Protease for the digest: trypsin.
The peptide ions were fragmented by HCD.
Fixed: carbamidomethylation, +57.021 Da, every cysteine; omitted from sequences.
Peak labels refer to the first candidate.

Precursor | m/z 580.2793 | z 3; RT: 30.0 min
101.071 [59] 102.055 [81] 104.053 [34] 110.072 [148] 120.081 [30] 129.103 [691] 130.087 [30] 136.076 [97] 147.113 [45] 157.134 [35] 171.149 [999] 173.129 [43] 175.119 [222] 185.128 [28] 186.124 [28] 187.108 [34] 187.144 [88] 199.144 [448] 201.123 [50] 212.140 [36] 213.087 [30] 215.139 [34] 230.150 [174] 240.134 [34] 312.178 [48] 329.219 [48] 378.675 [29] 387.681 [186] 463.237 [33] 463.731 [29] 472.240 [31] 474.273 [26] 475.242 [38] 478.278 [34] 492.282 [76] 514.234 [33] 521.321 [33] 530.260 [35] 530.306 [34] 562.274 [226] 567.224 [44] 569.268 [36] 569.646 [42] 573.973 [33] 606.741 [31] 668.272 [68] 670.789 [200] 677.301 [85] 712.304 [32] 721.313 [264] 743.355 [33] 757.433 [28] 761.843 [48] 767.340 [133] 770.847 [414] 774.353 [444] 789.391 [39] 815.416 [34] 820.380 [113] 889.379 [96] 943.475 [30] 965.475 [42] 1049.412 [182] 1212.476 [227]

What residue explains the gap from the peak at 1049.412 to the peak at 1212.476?
Delta = 163.064; match: tyrosine (Y) (residue mass 163.063).

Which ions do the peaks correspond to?
y1 175.12
y2 312.18
y3 475.24
y4 562.27
y5 677.30
y6 774.35
y6++ 387.68
y7 889.38
y8 1049.41
y9 1212.48
y9++ 606.74
y10++ 670.79
y11++ 721.31
y12++ 770.85
y12+++ 514.23
y13++ 820.38
b2 199.14
b8 965.48
y6-H2O++ 378.68
y11-H2O++ 712.30
y12-H2O++ 761.84
a2 171.15
int VT-CO 173.13
int VT 201.12
int TK-H2O 212.14
int DP 213.09
int TK 230.15
int VTK 329.22
int VTKY 492.28
int KYCD 567.22
immonium H 110.07
immonium Y 136.08

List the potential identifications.
VVVTKYCDPDSYHR [99%]